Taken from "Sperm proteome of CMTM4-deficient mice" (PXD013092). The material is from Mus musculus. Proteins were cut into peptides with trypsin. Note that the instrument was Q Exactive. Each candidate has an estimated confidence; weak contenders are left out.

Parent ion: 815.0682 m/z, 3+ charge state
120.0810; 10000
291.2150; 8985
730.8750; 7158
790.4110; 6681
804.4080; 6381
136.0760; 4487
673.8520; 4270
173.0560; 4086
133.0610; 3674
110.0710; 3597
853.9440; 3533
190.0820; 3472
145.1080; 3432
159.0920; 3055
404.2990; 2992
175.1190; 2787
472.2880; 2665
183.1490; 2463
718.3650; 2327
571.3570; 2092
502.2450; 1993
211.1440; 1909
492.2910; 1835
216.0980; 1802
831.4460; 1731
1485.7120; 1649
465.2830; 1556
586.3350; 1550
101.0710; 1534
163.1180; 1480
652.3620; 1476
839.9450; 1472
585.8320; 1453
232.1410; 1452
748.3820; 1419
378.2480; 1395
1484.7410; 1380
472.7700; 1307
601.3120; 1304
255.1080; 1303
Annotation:
ion	m/z
y1 +N	133.0610
y2 +G	190.0820
b1 +(itraq4)-S	232.1410
b6	718.3650
b7 +I	831.4460
b11^2+	673.8520
b12^2+ +N	730.8750
b13^2+ +F	804.4080
b14^2+ +V	853.9440
y2-NH3	173.0560
internal QS	216.0980
imm Q	101.0710
imm F	120.0810
whole tag	145.1080
ID: (itraq4)-SGPFGQIFRPDNFVFGQSGAGN, 0.90
Mods: an iTRAQ 4-plex tag on the N-terminus
Elemental formula: C108[13C]3H159N30[15N]O32
Monoisotopic mass: 2442.1838 Da
Precursor error: -0.4 ppm
Intensity explained: 46%
Bond coverage: 9 of 21
Precursor neutral mass: 2442.183 Da
Termini: one end was not made by the enzyme